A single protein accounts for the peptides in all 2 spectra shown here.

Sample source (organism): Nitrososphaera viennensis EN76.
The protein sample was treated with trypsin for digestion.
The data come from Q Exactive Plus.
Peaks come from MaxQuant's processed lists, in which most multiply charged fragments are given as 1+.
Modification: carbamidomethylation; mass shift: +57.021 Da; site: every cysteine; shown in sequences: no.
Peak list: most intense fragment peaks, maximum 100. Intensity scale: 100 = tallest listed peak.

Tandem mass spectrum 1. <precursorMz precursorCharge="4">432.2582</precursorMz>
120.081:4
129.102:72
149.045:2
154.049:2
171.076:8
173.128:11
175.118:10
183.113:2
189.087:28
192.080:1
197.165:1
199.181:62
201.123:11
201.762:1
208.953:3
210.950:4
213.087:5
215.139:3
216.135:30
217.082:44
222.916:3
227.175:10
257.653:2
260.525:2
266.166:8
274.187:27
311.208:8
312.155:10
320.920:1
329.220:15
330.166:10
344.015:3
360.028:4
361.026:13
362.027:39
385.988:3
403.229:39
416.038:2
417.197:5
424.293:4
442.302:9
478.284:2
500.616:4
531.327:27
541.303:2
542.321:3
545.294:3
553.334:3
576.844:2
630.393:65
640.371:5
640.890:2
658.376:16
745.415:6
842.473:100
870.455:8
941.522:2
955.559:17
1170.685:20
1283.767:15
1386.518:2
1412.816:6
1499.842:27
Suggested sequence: IISEISKLPDVKEVR
How sure: 99%
Peak identities:
- 175.118: y1
- 274.187: y2
- 403.229: y3
- 531.327: y4
- 266.166: y4 2+
- 630.393: y5
- 745.415: y6
- 842.473: y7
- 955.559: y8
- 478.284: y8 2+
- 1170.685: y10
- 1283.767: y11
- 1412.816: y12
- 1499.842: y13
- 500.616: y13 3+
- 227.175: b2
- 257.653: y4-NH3 2+
- 576.844: y10-H2O 2+
- 199.181: a2
- 173.128: int. IS-CO
- 183.113: int. IS-H2O
- 189.087: int. SE-CO
- 201.123: int. IS
- 213.087: int. PD
- 216.135: int. SK
- 217.082: int. SE
- 311.208: int. ISK-H2O
- 312.155: int. PDV
- 329.220: int. ISK
- 330.166: int. ISE
- 417.197: int. SEIS
- 442.302: int. ISKL

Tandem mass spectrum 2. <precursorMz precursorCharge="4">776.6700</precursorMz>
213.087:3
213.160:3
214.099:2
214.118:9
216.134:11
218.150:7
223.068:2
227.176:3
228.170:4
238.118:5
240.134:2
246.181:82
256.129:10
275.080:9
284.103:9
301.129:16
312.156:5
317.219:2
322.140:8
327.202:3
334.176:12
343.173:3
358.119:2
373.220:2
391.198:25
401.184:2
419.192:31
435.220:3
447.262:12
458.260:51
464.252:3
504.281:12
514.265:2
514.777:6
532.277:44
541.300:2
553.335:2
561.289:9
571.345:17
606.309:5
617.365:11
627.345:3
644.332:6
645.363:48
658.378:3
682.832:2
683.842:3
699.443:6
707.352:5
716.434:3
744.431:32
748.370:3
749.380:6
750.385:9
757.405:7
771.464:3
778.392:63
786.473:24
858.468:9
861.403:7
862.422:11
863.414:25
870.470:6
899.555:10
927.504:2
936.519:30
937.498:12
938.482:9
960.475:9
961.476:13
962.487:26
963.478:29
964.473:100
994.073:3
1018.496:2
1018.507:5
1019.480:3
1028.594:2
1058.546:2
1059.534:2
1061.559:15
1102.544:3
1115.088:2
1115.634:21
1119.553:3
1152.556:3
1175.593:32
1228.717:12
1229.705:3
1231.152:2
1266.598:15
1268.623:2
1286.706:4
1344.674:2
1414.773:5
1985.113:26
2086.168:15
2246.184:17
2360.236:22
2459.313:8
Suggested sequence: PTGYILVNCTLGSEEKIISEISKLPDVK
How sure: 99%
Peak identities:
- 246.181: y2
- 458.260: y4
- 571.345: y5
- 699.443: y6
- 786.473: y7
- 899.555: y8
- 1028.594: y9
- 1115.634: y10
- 1228.717: y11
- 936.519: y17 2+
- 1985.113: y18
- 2086.168: y19
- 2246.184: y20
- 2360.236: y21
- 2459.313: y22
- 1286.706: y23 2+
- 256.129: b3
- 419.192: b4
- 532.277: b5
- 645.363: b6
- 744.431: b7
- 858.468: b8
- 1018.507: b9
- 1119.553: b10
- 938.482: b17 2+
- 228.170: y2-H2O
- 553.335: y5-H2O
- 927.504: y17-H2O 2+
- 1115.088: y20-NH3 2+
- 238.118: b3-H2O
- 401.184: b4-H2O
- 514.265: b5-H2O
- 627.345: b6-H2O
- 391.198: a4
- 504.281: a5
- 617.365: a6
- 716.434: a7
- 213.087: int. PD
- 213.160: int. LV
- 214.118: int. VN
- 216.134: int. SK
- 227.176: int. IL
- 275.080: int. NC
- 312.156: int. PDV
- 322.140: int. TGY
- 327.202: int. LVN
- 334.176: int. GYI
- 447.262: int. GYIL

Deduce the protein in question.
Putative transcriptional regulator, AsnC family (NVIE_029540, A0A060HW21).

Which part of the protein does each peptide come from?
PTGYILVNCTLGSEEKIISEISKLPDVK (2-29), IISEISKLPDVKEVR (18-32).

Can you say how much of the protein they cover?
They cover 31 of 82 residues (38%).